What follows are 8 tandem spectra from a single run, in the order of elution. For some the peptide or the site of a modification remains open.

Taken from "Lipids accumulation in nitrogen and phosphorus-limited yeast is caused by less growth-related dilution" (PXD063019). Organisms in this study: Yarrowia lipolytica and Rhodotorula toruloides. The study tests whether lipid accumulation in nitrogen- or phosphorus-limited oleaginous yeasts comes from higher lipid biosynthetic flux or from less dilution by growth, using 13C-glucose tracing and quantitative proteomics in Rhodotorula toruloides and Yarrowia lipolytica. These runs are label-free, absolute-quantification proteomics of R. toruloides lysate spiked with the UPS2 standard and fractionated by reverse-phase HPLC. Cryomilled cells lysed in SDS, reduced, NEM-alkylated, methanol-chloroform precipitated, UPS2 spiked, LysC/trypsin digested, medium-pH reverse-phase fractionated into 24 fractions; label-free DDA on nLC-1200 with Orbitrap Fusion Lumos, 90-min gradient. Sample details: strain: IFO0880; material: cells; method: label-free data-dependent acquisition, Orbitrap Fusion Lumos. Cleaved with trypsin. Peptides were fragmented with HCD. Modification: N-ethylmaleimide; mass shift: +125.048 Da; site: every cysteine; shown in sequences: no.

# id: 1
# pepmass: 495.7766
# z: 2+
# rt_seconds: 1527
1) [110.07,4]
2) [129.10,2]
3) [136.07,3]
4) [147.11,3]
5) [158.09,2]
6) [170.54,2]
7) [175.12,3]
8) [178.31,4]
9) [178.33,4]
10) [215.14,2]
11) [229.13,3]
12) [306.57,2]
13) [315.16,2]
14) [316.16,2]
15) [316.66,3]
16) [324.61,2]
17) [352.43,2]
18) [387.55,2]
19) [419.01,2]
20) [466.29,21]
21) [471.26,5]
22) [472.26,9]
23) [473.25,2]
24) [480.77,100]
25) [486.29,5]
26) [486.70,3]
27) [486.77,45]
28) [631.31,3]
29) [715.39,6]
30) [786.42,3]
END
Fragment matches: none
Candidate: not identified
Observed mass: 989.539 Da

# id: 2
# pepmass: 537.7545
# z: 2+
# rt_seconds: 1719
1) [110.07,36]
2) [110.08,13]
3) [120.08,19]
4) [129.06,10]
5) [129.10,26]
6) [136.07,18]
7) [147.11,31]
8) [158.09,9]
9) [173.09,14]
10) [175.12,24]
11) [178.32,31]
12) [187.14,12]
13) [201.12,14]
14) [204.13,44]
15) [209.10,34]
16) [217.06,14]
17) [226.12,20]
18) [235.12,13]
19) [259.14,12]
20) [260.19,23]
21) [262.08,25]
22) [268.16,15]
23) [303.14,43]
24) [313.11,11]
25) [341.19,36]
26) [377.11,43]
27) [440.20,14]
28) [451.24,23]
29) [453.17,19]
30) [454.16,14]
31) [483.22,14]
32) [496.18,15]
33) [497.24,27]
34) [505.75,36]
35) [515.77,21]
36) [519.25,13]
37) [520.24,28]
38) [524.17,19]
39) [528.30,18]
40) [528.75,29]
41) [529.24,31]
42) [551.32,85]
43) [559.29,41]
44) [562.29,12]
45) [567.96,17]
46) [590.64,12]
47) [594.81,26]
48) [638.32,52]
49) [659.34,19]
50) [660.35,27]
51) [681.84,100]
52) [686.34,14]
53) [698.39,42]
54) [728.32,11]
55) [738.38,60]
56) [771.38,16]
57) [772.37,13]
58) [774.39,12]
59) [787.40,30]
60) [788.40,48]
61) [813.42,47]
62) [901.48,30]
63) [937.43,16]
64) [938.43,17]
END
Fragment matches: 147.11 = y1, 204.13 = y2, 341.19 = y3, 551.32 = y5, 698.39 = y6, 813.42 = y7, 262.08 = b2, 377.11 = b3, 524.17 = b4, 129.10 = y1-H2O, 313.11 = b3-CH4SO, 496.18 = a4, 505.75 = p-CH4SO++, 529.24 = p-NH3++, 110.07 = Imm-H, 120.08 = Imm-F
Candidate: M(ox)NDFPIHGK, 99%
Elemental formula: C47H71N13O14S
Theoretical neutral mass: 1073.4964 Da
Error: -1.8 ppm
Matched intensity: 33%
Observed mass: 1073.494 Da

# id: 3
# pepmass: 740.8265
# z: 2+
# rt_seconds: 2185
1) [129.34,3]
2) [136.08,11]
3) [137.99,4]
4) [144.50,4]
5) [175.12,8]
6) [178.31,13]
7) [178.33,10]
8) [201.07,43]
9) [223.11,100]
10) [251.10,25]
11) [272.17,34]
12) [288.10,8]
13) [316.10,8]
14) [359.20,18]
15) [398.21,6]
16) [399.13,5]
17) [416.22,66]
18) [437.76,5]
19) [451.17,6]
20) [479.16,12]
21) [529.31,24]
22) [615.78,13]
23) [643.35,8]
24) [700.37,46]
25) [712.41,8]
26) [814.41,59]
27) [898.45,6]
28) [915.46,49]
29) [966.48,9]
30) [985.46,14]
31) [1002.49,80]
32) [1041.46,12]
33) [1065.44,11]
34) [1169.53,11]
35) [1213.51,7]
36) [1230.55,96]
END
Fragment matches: none
Candidate: none found
Observed mass: 1479.638 Da

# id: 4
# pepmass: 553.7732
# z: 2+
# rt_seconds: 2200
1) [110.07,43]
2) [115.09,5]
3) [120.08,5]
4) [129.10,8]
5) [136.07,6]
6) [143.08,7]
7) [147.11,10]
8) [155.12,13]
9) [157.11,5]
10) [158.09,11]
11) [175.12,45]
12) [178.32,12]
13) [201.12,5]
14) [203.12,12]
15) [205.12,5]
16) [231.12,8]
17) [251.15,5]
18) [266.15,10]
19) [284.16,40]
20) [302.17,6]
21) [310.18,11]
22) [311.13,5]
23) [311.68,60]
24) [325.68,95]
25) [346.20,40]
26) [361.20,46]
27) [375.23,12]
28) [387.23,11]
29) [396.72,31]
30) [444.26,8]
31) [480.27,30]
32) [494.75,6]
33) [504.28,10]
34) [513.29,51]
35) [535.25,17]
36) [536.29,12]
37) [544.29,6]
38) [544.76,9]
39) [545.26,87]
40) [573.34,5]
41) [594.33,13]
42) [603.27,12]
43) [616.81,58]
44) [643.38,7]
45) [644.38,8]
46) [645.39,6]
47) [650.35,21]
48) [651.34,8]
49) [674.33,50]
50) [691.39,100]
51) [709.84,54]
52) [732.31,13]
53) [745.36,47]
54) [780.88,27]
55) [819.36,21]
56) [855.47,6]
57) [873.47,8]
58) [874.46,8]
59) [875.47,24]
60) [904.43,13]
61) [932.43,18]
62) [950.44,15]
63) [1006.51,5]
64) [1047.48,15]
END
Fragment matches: 175.12 = y1, 375.23 = y3, 504.28 = y4, 950.44 = y7, 603.27 = b4, 732.31 = b5, 932.43 = b7, 157.11 = y1-H2O, 158.09 = y1-NH3, 904.43 = a7, 544.76 = p-H2O++, 545.26 = p-NH3++
Candidate: RMWEESLR, 80%; alternatively another sequence or form, 20%
Observed mass: 1105.532 Da

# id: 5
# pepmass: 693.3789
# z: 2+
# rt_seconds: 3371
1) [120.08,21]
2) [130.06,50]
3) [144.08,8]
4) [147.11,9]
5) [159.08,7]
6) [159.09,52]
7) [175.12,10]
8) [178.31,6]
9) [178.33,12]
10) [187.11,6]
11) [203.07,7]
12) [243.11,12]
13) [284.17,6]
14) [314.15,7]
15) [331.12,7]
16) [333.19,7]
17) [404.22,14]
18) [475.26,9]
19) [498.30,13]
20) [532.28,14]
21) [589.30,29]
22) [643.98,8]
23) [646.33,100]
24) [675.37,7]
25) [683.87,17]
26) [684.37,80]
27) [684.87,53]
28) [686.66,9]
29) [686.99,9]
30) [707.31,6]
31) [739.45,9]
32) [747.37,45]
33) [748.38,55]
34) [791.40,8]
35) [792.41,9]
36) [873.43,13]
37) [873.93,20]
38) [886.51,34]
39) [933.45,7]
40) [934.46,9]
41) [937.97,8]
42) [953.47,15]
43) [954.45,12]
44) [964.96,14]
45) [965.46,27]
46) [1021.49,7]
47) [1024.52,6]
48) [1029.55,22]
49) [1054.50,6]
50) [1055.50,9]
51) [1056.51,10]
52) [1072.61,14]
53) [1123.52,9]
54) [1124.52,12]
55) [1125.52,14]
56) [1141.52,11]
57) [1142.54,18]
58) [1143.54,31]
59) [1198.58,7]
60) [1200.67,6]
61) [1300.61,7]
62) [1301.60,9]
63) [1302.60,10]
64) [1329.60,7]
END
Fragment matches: 147.11 = y1, 284.17 = y2, 498.30 = y4, 886.51 = y7, 1072.61 = y9, 1200.67 = y11, 243.11 = b3, 314.15 = b4, 684.37 = p-H2O++, 684.87 = p-NH3++, 120.08 = Imm-F
Candidate: QGGASVFQITLHK, 99%
Elemental formula: C62H100N18O18
Theoretical neutral mass: 1384.7463 Da
Error: -2.2 ppm
Matched intensity: 23%
Observed mass: 1384.743 Da
Probably mixed in: SDQYGRVFTSWTGGGAAASR (3+), giving 175.12 = y1, 203.07 = b2, 331.12 = b3, 333.19 = y3, 404.22 = y4, 475.26 = y5, 532.28 = y6, 589.30 = y7, 646.33 = y8, 707.31 = b6, 747.37 = y9, 933.45 = y10, 1054.50 = b9, 1141.52 = b10

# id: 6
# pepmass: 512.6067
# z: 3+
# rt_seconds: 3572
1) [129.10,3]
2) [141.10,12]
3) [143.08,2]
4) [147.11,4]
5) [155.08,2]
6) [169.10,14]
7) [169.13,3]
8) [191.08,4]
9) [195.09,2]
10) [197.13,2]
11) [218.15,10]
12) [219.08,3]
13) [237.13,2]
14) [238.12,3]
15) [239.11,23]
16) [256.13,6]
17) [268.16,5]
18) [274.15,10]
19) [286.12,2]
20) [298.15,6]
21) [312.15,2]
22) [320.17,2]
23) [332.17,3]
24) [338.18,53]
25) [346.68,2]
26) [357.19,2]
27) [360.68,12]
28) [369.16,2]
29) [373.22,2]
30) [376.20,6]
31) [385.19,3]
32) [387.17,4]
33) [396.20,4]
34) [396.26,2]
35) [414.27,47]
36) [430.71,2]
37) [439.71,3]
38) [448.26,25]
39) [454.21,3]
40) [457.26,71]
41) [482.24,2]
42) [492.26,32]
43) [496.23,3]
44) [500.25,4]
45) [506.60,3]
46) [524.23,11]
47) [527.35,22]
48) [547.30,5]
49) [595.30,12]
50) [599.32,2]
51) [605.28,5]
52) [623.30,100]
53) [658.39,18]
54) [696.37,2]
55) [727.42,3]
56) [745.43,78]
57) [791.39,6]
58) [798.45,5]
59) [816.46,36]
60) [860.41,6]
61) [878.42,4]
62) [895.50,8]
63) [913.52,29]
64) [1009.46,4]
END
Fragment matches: 147.11 = y1, 218.15 = y2, 414.27 = y4, 527.35 = y5, 658.39 = y6, 745.43 = y7, 373.22 = y7++, 816.46 = y8, 913.52 = y9, 457.26 = y9++, 239.11 = b2, 338.18 = b3, 492.26 = b5, 623.30 = b6, 312.15 = b6++, 360.68 = b7++, 791.39 = b8, 396.20 = b8++, 878.42 = b9, 439.71 = b9++, 1009.46 = b10, 129.10 = y1-H2O, 396.26 = y4-H2O, 727.42 = y7-H2O, 798.45 = y8-H2O, 895.50 = y9-H2O, 448.26 = y9-H2O++, 320.17 = b3-H2O, 605.28 = b6-H2O, 860.41 = b9-H2O, 430.71 = b9-H2O++, 496.23 = b10-H2O++, 595.30 = a6, 506.60 = p-H2O+++, 141.10 = internal PA-CO, 155.08 = internal PG, 169.10 = internal PA, 169.13 = internal VP-CO, 191.08 = internal SM-CO, 197.13 = internal VP, 219.08 = internal SM, 237.13 = internal HV, 238.12 = internal PAS-H2O, 256.13 = internal PAS, 268.16 = internal PVA, 286.12 = internal PGM, 332.17 = internal SML, 385.19 = internal VPGM, 387.17 = internal MPAS, 454.21 = internal PGMPA, 500.25 = internal PASML
Candidate: THVPGMPASMLPVAK, 99%
Elemental formula: C68H114N18O18S2
Theoretical neutral mass: 1534.8000 Da
Error: -1.1 ppm
Matched intensity: 93%
Observed mass: 1534.798 Da

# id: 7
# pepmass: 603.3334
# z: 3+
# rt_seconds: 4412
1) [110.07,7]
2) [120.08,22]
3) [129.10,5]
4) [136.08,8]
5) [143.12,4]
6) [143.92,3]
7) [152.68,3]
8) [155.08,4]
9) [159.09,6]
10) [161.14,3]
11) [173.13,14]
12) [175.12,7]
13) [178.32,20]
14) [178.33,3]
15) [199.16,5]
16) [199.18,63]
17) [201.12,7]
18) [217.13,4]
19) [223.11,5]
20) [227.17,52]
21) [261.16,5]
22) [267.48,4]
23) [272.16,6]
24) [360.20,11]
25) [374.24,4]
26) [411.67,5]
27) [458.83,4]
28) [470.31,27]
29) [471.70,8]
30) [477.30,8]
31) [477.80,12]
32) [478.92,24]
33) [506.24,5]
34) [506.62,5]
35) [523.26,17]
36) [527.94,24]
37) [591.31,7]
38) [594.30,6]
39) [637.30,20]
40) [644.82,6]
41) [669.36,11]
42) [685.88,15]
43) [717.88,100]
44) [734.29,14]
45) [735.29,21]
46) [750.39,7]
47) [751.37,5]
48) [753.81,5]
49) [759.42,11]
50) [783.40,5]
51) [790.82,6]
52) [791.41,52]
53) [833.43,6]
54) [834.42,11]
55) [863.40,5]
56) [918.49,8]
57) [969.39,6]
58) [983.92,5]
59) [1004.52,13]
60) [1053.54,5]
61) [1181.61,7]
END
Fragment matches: 1053.54 = y10, 1181.61 = y12, 591.31 = y12++, 669.36 = y14++, 717.88 = y15++, 478.92 = y15+++, 791.41 = y16++, 527.94 = y16+++, 227.17 = b2, 374.24 = b3, 129.10 = y1-H2O, 685.88 = y15-CH4SO++, 759.42 = y16-CH4SO++, 199.18 = a2, 155.08 = internal PG, 261.16 = internal LF, 120.08 = Imm-F
Candidate: ILFPGVGAFGSAM(ox)AGLRK, 90%
Elemental formula: C83H134N22O21S
Theoretical neutral mass: 1806.9815 Da
Error: -1.7 ppm
Matched intensity: 53%
Observed mass: 1806.978 Da

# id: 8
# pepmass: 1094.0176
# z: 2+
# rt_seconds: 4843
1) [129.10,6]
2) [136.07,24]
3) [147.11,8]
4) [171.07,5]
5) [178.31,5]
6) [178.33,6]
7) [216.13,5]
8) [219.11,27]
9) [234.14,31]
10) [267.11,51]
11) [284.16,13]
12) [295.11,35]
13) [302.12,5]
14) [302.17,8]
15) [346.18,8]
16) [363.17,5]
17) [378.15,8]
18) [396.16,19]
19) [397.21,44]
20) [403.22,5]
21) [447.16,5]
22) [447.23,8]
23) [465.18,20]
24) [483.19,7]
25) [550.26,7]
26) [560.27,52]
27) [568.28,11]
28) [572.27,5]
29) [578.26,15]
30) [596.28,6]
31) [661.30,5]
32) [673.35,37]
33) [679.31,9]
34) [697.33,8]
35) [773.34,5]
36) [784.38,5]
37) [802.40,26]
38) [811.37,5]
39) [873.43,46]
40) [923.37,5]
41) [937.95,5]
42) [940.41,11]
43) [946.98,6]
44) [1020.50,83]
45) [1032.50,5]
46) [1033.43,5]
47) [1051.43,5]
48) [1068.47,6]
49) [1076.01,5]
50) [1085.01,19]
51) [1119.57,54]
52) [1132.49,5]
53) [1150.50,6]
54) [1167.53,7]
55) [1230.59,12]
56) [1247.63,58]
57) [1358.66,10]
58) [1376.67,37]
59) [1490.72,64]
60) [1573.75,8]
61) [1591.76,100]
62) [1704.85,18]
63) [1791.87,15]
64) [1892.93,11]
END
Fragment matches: 147.11 = y1, 234.14 = y2, 397.21 = y3, 560.27 = y4, 673.35 = y5, 802.40 = y6, 873.43 = y7, 1020.50 = y8, 1119.57 = y9, 1247.63 = y10, 1376.67 = y11, 1490.72 = y12, 1591.76 = y13, 1704.85 = y14, 1791.87 = y15, 1892.93 = y16, 946.98 = y16++, 295.11 = b2, 396.16 = b3, 483.19 = b4, 596.28 = b5, 697.33 = b6, 811.37 = b7, 940.41 = b8, 1068.47 = b9, 1167.53 = b10, 129.10 = y1-H2O, 216.13 = y2-H2O, 784.38 = y6-H2O, 1230.59 = y10-NH3, 1358.66 = y11-H2O, 1573.75 = y13-H2O, 937.95 = y16-H2O++, 378.15 = b3-H2O, 465.18 = b4-H2O, 578.26 = b5-H2O, 679.31 = b6-H2O, 923.37 = b8-NH3, 1051.43 = b9-NH3, 1150.50 = b10-NH3, 267.11 = a2, 568.28 = a5, 1085.01 = p-H2O++, 219.11 = internal FA, 284.16 = internal TSL-H2O, 302.17 = internal TSL, 403.22 = internal TSLT, 447.23 = internal VFAE, 136.07 = Imm-Y
Candidate: YMTSLTNEQVFAELYYSK, 99%
Elemental formula: C100H147N21O32S
Theoretical neutral mass: 2186.0242 Da
Error: -1.6 ppm
Matched intensity: 93%
Observed mass: 2186.021 Da